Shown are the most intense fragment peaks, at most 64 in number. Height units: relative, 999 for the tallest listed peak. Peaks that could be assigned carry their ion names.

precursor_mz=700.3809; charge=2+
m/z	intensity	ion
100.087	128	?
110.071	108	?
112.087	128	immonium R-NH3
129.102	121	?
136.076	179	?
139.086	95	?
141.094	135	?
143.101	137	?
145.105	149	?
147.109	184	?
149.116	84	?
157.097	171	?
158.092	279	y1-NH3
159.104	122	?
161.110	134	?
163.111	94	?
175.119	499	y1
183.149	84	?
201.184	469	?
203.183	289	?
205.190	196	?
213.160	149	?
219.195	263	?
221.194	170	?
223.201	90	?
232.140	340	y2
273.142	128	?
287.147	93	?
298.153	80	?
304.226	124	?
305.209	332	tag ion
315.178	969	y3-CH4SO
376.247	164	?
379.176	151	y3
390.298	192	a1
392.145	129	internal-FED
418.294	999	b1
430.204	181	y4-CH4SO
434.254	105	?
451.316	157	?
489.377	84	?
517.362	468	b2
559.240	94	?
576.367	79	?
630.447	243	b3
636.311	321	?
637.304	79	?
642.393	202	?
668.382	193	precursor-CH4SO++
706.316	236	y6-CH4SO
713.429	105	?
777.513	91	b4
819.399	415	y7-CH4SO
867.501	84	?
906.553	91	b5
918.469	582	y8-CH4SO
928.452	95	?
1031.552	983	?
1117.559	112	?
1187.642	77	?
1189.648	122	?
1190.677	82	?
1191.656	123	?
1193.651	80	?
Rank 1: (itraq8)-LVLFEDM(ox)GR
Match confidence: secure
Next best: -
Chemical formula: C55[13C]7H102N15[15N]O18S
Error: -0.8 ppm
Backbone bonds with an ion: 8 of 8
Neutral mass: 1398.747 Da

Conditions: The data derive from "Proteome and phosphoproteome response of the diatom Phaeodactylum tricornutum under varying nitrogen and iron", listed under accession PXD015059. In terms of species, the sample is from Phaeodactylum tricornutum. Recorded for this sample: material: cells. Protease for the digest: trypsin. Data were collected on LTQ Orbitrap Velos.